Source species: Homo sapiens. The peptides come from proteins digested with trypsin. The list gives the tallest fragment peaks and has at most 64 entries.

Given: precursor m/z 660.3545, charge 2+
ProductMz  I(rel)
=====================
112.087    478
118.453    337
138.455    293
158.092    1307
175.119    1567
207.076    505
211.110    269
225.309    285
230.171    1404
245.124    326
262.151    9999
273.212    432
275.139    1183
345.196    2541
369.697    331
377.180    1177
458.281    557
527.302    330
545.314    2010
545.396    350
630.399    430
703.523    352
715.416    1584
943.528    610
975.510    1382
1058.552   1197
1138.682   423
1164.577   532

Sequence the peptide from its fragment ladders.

Taking the precursor at m/z 660.3545 with its charge of 2+, we get a neutral mass of 1318.694 Da.

y series, C-terminal residue first, counted from water plus a proton (19.018):
y1 175.119: +156.101 = R
y2 262.151: +87.032 = S
y3 377.180: +115.029 = D
y 975.510: +598.330 = an unassigned stretch
Step from the final y ion to the whole peptide (MH+): 344.19 = D with the terminal +229.16

b series read N-terminus first; origin at a proton (1.007):
b1 345.196: +344.189 = D with the terminal +229.16
b2 458.281: +113.085 = L/I
b3 545.314: +87.033 = S
b5 715.416: +170.102 = a gap, perhaps A + V, or G + L/I
b7 943.528: +228.112 = a gap, perhaps D + L/I, or E + V, or M + P
b8 1058.552: +115.024 = D
Spacing between the final b ion and MH+ minus water: 243.14 = a gap, perhaps R + S

From these steps alone: (+229.16)-DLS[gap 170.102][gap 228.112]DSR. Read L as L or I.

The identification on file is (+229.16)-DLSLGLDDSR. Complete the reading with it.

- LG: calculated 170.106, observed 170.102
- LD: calculated 228.111, observed 228.112
Peptide mass: 1318.693 Da (calculated).

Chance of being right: 0.99
Identified fragments: 112.09 imm. R-NH3; 158.09 y1-NH3; 175.12 y1; 230.17 whole tag; 245.12 y2-NH3; 262.15 y2; 345.20 b1; 377.18 y3; 458.28 b2; 527.30 b3-H2O; 545.31 b3; 715.42 b5; 943.53 b7; 975.51 y9; 1058.55 b8